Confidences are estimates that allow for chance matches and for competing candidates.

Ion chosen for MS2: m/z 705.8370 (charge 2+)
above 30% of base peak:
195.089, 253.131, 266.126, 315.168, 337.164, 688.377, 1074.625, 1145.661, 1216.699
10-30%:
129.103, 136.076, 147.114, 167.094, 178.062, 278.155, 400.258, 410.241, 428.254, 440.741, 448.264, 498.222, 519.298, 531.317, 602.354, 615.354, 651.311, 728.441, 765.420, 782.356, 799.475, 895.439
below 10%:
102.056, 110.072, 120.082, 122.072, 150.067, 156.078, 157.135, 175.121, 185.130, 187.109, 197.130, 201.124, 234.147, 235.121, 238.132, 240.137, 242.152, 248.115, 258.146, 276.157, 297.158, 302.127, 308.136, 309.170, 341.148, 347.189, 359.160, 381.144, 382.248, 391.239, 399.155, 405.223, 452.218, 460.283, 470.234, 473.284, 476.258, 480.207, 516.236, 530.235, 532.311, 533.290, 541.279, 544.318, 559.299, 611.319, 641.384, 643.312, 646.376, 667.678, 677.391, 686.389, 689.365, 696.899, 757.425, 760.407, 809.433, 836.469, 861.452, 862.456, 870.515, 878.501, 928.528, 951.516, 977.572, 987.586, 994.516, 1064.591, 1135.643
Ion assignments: 102.056 a1+, 110.072 imm(H), 156.078 y1+, 235.121 y2-H2O+, 253.131 y2+, 399.155 b4-H2O+, 498.222 b5-H2O+, 516.236 b5+, 611.319 b6-H2O+, 651.311 y6+, 782.356 y7+, 895.439 y8+, 994.516 y9+
Suggested sequence: EGETVIMPSDVPH
Confidence in the match: favoured, 80%
Observed mass: 1409.659 Da

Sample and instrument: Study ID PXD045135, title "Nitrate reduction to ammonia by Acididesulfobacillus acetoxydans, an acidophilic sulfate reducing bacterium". The origin of the sample is Acididesulfobacillus acetoxydans. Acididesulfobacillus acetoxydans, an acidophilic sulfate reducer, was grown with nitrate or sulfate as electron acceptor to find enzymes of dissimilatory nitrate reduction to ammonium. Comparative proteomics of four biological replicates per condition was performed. Digested with trypsin. Recorded with HCD fragmentation (instrument: Orbitrap Exploris 480).